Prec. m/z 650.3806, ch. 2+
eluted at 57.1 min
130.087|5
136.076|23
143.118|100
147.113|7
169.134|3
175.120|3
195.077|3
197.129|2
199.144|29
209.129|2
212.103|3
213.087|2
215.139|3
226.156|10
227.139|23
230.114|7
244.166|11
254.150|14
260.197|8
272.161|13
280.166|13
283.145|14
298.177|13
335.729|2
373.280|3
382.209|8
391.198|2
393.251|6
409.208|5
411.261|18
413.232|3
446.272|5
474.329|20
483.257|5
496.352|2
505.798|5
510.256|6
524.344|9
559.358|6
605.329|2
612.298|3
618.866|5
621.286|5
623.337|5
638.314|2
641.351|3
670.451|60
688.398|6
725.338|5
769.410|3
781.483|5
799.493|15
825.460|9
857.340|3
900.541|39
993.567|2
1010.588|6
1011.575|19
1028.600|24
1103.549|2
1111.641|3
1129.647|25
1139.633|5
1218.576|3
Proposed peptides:
1. [Carbamidomethyl]-LTQTEPVTLIK: 0.80
Assignments:
- a1+, 143.118
- y6+, 670.451
- y8+, 900.541
- y10+, 1129.647
- y9+, 1028.600
- y4+, 474.329
- y9-NH3+, 1011.575
- int. PVTL, 411.261
- y7+, 799.493
- b2-H2O+, 254.150
- b2+, 272.161
- int. PVT, 298.177
- int. PVT-H2O, 280.166
- a2+, 244.166
- int. PVTLI, 524.344
- y2+, 260.197
- b3-H2O+, 382.209
- int. TQ, 230.114
- y1+, 147.113
- y9-H2O+, 1010.588
- y9-H2O++, 505.798
- b4-H2O+, 483.257
- y1-NH3+, 130.087
- y7-H2O+, 781.483
- int. TQ-H2O, 212.103
- int. PV-CO, 169.134
- int. TL, 215.139
- y3+, 373.280
- b5-H2O+, 612.298
- y10-H2O+, 1111.641
- y6++, 335.729
- int. PV, 197.129

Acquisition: Sample from Mus musculus. Conditions of this sample: material: soleus muscle fiber sarcoplasm, laser-microdissected; extract: tryptic digest. For digestion, trypsin was used. The spectra were recorded on Q Exactive.